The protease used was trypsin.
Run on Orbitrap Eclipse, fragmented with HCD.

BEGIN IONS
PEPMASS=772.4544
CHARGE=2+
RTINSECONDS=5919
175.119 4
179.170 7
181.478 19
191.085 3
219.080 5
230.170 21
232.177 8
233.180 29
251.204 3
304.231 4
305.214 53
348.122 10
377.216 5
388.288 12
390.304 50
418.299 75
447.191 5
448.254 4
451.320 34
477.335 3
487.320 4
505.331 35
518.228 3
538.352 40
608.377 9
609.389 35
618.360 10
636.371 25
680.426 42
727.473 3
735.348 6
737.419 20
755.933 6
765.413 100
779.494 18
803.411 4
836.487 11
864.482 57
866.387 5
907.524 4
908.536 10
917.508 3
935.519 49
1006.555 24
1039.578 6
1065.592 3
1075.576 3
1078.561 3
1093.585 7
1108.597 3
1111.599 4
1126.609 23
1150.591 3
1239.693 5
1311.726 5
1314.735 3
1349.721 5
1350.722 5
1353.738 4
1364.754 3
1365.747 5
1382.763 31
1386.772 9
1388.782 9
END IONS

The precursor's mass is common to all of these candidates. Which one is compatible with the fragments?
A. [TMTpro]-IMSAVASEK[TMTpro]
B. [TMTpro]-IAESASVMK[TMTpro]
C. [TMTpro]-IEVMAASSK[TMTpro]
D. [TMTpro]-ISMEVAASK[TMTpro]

[TMTpro]-ISMEVAASK[TMTpro], labeled D.

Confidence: almost certain
Peak identities: 765.413 b_4, 418.299 b_1, 864.482 b_5, 305.214 cleaved tag, 390.304 a_1, 935.519 b_6, 680.426 y_4, 538.352 y_2, 505.331 b_2, 609.389 y_3, 451.320 y_1, 636.371 b_3, 1006.555 b_7, 1126.609 y_8, 737.419 a_4, 779.494 y_5, 836.487 a_5, 348.122 SME internal, 908.536 y_6, 618.360 b_3-H2O, 608.377 a_3, 1093.585 b_8, 1039.578 y_7, 447.191 SMEV internal, 219.080 SM internal, 907.524 a_6, 487.320 b_2-H2O, 1108.597 y_8-H2O, 477.335 a_2, 1075.576 b_8-H2O, 191.085 SM-CO internal, 917.508 b_6-H2O, 1065.592 a_8